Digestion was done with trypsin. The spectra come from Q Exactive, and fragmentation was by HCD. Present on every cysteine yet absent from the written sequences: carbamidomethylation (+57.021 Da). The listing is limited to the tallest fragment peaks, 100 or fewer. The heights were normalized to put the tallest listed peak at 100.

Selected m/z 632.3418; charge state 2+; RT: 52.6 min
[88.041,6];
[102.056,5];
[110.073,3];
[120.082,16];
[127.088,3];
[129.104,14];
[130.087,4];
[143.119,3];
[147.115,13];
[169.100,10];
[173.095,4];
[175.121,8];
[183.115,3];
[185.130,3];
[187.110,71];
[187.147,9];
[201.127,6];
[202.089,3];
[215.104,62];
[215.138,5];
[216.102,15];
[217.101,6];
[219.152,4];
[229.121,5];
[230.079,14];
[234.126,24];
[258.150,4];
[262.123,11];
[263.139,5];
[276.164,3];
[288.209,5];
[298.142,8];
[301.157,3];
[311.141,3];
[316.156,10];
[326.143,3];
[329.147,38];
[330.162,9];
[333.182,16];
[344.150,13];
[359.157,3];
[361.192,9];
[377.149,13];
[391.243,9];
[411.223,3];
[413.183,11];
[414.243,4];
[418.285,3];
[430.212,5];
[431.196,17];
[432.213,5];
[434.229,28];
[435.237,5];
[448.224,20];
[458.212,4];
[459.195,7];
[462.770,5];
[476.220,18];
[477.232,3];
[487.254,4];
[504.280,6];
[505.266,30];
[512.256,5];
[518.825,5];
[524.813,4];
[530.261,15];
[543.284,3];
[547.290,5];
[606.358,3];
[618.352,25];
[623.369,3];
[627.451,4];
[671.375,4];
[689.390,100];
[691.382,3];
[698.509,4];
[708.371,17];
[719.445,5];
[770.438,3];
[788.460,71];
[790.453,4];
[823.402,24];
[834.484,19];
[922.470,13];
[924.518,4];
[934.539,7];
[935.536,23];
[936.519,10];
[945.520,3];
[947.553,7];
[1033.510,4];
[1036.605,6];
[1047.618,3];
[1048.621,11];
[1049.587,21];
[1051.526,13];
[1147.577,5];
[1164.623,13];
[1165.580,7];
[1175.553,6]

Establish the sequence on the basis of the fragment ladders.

The precursor, m/z 632.3418 with charge state 2+, has neutral mass 1262.669 Da.

y fragments, read from the C-terminus, starting with one water and one proton (19.018):
y1 147.115: +128.097 = K
y 333.182: +186.067 = possibly W, or A + D, or E + G (order not shown)
y 434.229: +101.047 = T
y 505.266: +71.037 = A
y 618.352: +113.086 = L/I
y 689.390: +71.038 = A
y 788.460: +99.070 = V
y 935.536: +147.076 = F
y 1049.587: +114.051 = N
Delta mass, final y ion to intact peptide (MH+): 214.09 = possibly D + V (order not shown)

From a start of one proton (1.007), the b ions read from the N-terminal end:
b2 215.104: +214.097 = possibly D + V (order not shown)
b3 329.147: +114.043 = N
b4 476.220: +147.073 = F

That gives [214.097]NFVALAT[186.067]K; these steps do not settle the rest. L stands for leucine or isoleucine, which have the same mass.

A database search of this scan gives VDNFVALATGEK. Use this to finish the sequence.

214.097 Da is VD, whose residues add up to 214.095.
186.067 Da is GE, whose residues add up to 186.064.
Calculated mass 1262.651 Da; observed 1262.669 Da.

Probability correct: 99%
Interpreted peaks: {"imm(D)": 88.04, "imm(E)": 102.06, "imm(F)": 120.08, "y(1)-H2O": 129.10, "y(1)-NH3": 130.09, "y(1)": 147.12, "internal-AT": 173.10, "internal-AL": 185.13, "a(2)": 187.11, "b(2)": 215.10, "internal-DN": 230.08, "internal-NF-CO": 234.13, "y(2)-H2O": 258.15, "internal-NF": 262.12, "a(3)": 301.16, "b(3)-H2O": 311.14, "y(3)-NH3": 316.16, "b(3)": 329.15, "y(3)": 333.18, "internal-ATGE": 359.16, "internal-NFV": 361.19, "internal-DNF": 377.15, "y(4)": 434.23, "a(4)": 448.22, "b(4)-H2O": 458.21, "b(4)-NH3": 459.20, "b(4)": 476.22, "y(5)-H2O": 487.25, "y(5)": 505.27, "y(6)": 618.35, "y(7)-H2O": 671.38, "y(7)": 689.39, "y(8)": 788.46, "y(9)": 935.54, "y(10)": 1049.59, "y(11)-NH3": 1147.58}